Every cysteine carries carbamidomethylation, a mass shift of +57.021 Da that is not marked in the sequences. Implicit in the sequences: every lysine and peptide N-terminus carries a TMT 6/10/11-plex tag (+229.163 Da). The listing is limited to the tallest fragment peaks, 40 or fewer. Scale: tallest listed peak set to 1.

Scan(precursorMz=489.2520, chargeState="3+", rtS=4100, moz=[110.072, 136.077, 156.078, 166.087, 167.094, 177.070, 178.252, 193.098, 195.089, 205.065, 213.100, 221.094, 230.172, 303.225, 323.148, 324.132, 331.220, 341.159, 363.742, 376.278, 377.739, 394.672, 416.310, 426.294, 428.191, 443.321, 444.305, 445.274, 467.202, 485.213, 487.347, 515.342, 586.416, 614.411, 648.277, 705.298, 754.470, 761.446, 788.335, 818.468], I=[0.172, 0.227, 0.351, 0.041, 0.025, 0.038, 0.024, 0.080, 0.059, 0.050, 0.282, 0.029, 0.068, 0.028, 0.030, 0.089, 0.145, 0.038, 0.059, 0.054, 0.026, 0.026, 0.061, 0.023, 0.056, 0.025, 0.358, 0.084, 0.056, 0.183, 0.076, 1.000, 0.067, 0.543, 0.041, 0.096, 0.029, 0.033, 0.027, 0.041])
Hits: {"TIAVM(+15.99)GYGSQGH": "99%"}
PTMs: oxidation on M5
Formula: C60[13C]4H101N16[15N]O20S
Monoisotopic mass: 1464.7234 Da
Bonds covered: 11 of 11
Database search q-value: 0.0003
From protein: Ketol-acid reductoisomerase (NADP(+)) (ilvC, B8FU98)
Protein positions: 19-30
Organism: Desulfitobacterium hafniense
Neutral mass: 1464.734 Da
Peptide ends: one end was not made by the enzyme
Order taken from the database: none
Identified fragments:
ion	m/z
b_3	515.342
b_4	614.411
b_2	444.305
y_1	156.078
y_2	213.100
Imm-Y	136.077
y_5	485.213
Imm-H	110.072
b_1	331.220
y_7	705.298
y_3-NH3	324.132
internal GY-CO	193.098
a_3	487.347
tag ion	230.172
a_4	586.416
a_2	416.310
y_2-H2O	195.089
y_4	428.191
y_5-H2O	467.202
internal M(+15.99)G	205.065
b_6	818.468
y_6	648.277
internal M(+15.99)G-CO	177.070
y_3	341.159
b_5	761.446
y_3-H2O	323.148
b_6-CH4SO	754.470
internal GY	221.094
a_1	303.225
y_8-CH4SO	788.335
b_2-H2O	426.294

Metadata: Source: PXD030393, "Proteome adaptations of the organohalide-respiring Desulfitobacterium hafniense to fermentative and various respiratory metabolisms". The biological source of the sample is Desulfitobacterium hafniense DCB-2. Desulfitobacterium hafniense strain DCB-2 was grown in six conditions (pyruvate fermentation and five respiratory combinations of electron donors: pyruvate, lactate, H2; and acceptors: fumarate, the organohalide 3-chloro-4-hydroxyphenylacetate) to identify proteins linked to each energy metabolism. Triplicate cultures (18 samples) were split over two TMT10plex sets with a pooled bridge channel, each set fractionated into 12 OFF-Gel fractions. The digest was prepared with trypsin. These are HCD spectra acquired on Orbitrap Fusion Lumos.